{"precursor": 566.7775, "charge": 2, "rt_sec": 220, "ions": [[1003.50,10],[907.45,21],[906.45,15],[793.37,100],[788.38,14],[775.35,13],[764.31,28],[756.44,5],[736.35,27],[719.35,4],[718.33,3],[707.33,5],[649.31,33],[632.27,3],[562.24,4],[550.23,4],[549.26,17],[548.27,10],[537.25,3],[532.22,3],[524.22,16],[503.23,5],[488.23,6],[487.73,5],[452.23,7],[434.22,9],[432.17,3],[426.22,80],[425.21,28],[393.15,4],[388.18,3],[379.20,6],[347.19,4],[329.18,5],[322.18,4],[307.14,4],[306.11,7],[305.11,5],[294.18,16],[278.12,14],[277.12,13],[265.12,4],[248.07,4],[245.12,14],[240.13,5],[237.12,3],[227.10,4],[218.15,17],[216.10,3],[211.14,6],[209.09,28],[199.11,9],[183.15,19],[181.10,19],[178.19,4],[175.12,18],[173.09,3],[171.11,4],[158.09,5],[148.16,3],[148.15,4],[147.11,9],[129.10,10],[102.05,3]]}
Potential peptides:
1) EPLGSTNSEAK, probability 0.99
Modifications: none
Intensity explained: 46%
Bonds covered: 10 of 10
Fragment annotation: [(793.37, "y8"), (649.31, "y6"), (209.09, "b2-H2O"), (736.35, "y7"), (183.15, "PL-CO internal"), (218.15, "y2"), (906.45, "y9"), (775.35, "y8-H2O"), (129.10, "y1-H2O"), (1003.50, "y10"), (548.27, "y5"), (434.22, "y4"), (147.11, "y1"), (199.11, "a2"), (211.14, "PL internal"), (379.20, "b4-H2O"), (329.18, "y3-H2O"), (171.11, "LG internal"), (227.10, "b2"), (322.18, "b3-H2O"), (347.19, "y3"), (388.18, "y8-H2O(2+)"), (216.10, "TN internal"), (718.33, "y7-H2O"), (102.05, "a1")]

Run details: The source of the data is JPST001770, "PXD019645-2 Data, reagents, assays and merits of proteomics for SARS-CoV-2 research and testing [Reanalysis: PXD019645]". Cleavage enzyme: trypsin. Measurements were performed with Orbitrap Fusion Lumos as the instrument.